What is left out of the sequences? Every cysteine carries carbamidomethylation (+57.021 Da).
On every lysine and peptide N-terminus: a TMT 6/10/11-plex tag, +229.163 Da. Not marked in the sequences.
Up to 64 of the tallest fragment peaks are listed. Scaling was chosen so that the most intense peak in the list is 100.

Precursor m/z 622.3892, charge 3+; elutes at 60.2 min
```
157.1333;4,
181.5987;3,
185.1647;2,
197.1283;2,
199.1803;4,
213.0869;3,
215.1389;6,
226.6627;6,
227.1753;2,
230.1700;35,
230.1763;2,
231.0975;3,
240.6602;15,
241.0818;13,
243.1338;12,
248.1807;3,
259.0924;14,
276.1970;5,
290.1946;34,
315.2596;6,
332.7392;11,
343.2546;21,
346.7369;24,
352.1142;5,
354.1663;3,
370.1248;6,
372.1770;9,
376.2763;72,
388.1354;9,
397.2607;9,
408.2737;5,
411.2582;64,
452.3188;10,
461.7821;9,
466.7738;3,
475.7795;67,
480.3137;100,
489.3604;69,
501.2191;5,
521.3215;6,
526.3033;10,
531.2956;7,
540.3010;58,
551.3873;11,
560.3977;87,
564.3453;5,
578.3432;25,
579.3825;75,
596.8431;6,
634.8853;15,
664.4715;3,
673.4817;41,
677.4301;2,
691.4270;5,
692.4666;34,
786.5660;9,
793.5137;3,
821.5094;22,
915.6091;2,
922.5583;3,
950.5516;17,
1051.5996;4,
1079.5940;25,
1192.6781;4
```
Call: LHVLEEELLALK
Confidence: 99%
Mods: only the fixed ones
Molecular formula: C81[13C]8H151N17[15N]2O23
Error: +1.0 ppm
Intensity explained: 92%
Cleavages seen: 11 of 11
Protein match: 3-hydroxyisobutyryl-CoA hydrolase, mitochondrial (Hibch, Q5XIE6)
Location: 221-232
Protein's organism: Rattus norvegicus
Observed mass: 1864.146 Da
Residues whose order the peaks leave open: none
Peak labels:
```
157.1333;4 <?>,
181.5987;3 <?>,
185.1647;2 <?>,
197.1283;2 <?>,
199.1803;4 <int(LL-CO)>,
213.0869;3 <?>,
215.1389;6 <int(LE-CO)>,
226.6627;6 <?>,
227.1753;2 <int(LL)>,
230.1700;35 <intact tag>,
230.1763;2 <?>,
231.0975;3 <int(EE-CO)>,
240.6602;15 <b2++>,
241.0818;13 <int(EE-H2O)>,
243.1338;12 <int(LE)>,
248.1807;3 <?>,
259.0924;14 <int(EE)>,
276.1970;5 <?>,
290.1946;34 <b3++>,
315.2596;6 <a1>,
332.7392;11 <?>,
343.2546;21 <b1>,
346.7369;24 <b4++>,
352.1142;5 <?>,
354.1663;3 <int(LEE-H2O)>,
370.1248;6 <int(EEE-H2O)>,
372.1770;9 <int(LEE)>,
376.2763;72 <y1>,
388.1354;9 <int(EEE)>,
397.2607;9 <?>,
408.2737;5 <?>,
411.2582;64 <b5++>,
452.3188;10 <a2>,
461.7821;9 <?>,
466.7738;3 <b6-H2O++>,
475.7795;67 <b6++>,
480.3137;100 <b2>,
489.3604;69 <y2>,
501.2191;5 <int(LEEE)>,
521.3215;6 <?>,
526.3033;10 <?>,
531.2956;7 <b7-H2O++>,
540.3010;58 <b7++>,
551.3873;11 <a3>,
560.3977;87 <y3>,
564.3453;5 <?>,
578.3432;25 <y8-H2O++>,
579.3825;75 <b3>,
596.8431;6 <b8++>,
634.8853;15 <y9-H2O++>,
664.4715;3 <a4>,
673.4817;41 <y4>,
677.4301;2 <?>,
691.4270;5 <?>,
692.4666;34 <b4>,
786.5660;9 <y5>,
793.5137;3 <a5>,
821.5094;22 <b5>,
915.6091;2 <y6>,
922.5583;3 <a6>,
950.5516;17 <b6>,
1051.5996;4 <a7>,
1079.5940;25 <b7>,
1192.6781;4 <b8>
```

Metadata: The specimen is from Rattus norvegicus. Experimental condition: material: whole brain. enzyme=trypsin. How were the spectra acquired? On Orbitrap Fusion, using HCD.